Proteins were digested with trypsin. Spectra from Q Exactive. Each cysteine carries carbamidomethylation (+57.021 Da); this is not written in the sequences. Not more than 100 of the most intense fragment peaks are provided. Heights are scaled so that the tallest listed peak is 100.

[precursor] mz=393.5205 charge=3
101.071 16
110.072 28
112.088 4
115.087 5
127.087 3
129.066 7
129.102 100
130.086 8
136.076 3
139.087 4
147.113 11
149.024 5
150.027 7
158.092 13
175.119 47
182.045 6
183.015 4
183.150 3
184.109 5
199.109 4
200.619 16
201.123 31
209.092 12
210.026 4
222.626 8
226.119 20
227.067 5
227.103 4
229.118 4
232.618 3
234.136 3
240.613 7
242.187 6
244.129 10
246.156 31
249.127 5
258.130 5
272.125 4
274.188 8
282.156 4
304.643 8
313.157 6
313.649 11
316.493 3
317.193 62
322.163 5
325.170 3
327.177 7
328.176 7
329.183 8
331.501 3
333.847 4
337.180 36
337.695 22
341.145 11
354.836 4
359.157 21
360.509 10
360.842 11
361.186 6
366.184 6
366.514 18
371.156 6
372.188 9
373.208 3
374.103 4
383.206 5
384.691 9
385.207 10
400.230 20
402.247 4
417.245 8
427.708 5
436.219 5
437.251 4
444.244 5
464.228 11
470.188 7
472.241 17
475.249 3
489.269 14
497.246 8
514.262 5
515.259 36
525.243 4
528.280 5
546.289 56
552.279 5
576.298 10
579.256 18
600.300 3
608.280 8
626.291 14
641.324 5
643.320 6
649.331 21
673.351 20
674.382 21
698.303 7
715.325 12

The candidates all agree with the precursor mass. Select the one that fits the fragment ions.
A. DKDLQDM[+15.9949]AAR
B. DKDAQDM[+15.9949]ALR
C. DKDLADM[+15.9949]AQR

Answer: A
Counting the matched b and y ions gives 11 for A, 3 for B and 4 for C.

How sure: 98%
Peak assignments:
175.119  y_1
246.156  y_2
317.193  y_3
464.228  y_4
232.618  y_4^2
579.256  y_5
244.129  b_2
359.157  b_3
472.241  b_4
600.300  b_5
715.325  b_6
158.092  y_1-17
400.230  y_4-64
200.619  y_4-64^2
515.259  y_5-64
643.320  y_6-64
226.119  b_2-18
227.103  b_2-17
341.145  b_3-18
698.303  b_6-17
444.244  a_4
372.188  prec-64^3
101.071  imm(Q)
112.088  imm(R-17)